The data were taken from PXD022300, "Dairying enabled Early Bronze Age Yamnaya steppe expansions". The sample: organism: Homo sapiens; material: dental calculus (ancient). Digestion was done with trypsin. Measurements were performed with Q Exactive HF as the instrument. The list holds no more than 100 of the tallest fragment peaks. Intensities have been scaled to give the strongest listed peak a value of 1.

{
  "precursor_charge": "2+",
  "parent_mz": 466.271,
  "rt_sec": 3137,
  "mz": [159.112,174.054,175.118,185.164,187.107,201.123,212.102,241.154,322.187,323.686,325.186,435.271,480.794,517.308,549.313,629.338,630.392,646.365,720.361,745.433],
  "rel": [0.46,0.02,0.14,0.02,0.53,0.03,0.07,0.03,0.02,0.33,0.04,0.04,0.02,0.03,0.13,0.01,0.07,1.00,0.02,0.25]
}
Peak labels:
175.118 → y1 +R
322.187 → y2 +F
435.271 → y3 +I
549.313 → y4 +N
646.365 → y5 +P
323.686 → y5^2
745.433 → y6 +V
187.107 → b2 +SV
629.338 → y5-NH3
159.112 → a2
212.102 → PN internal
325.186 → PNI internal
Interpretation: SVVPNIFR (0.99)
Chemical formula: C43H70N12O11; Calculated monoisotopic mass: 930.5287 Da; Matched intensity: 92%; Bond coverage: 6 of 7; Measured neutral mass: 930.527 Da; Order taken from the database: S1-V2